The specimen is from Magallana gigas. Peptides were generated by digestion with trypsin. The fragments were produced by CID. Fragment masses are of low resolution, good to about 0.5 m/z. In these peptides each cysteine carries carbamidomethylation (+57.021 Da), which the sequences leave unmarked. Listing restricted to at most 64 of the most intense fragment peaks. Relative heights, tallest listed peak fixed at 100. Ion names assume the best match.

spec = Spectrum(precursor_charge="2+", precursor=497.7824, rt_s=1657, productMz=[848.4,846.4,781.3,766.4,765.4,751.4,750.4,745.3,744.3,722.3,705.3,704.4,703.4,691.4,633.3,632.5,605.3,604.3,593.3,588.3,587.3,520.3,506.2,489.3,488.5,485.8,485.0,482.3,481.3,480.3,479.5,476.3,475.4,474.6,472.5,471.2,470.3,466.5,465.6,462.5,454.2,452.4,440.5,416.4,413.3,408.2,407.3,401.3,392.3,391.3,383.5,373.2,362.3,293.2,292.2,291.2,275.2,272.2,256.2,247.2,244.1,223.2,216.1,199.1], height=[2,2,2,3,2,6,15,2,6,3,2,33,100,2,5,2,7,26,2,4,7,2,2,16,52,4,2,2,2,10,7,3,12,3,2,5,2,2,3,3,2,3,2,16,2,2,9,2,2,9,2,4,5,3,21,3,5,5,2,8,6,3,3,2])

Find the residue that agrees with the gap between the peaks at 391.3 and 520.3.
The separation is 129.0, consistent with glutamate (E) at residue mass 129.0.

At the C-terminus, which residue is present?
Lysine (K)

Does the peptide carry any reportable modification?
Modifications to report: none.

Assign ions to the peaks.
y3 +SGK 291.2, y4 +A 362.3, y5 +I 475.4, y6 +E 604.3, y7 +V 703.4, y8²⁺ +K 416.4, b2 +YK 292.2, b3 +V 391.3, b4 +E 520.3, b5 +I 633.3, y6-NH3 587.3, y8-H2O²⁺ 407.3, b2-NH3 275.2, b3-H2O 373.2, p-H2O²⁺ 488.5, b3 iso1 392.3, y5 iso1 476.3, y6-NH3 iso1 588.3, y6 iso1 605.3

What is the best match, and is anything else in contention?
1. YKVEIASGK | 99%

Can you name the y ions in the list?
y3, y4, y5, y6, y7 and y8.

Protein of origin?
14-3-3 protein gamma (CGI_10012556, K1PPQ1), residues 133 to 141 (not unique: other genes encoding it, 2).

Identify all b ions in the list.
b2, b3, b4 and b5.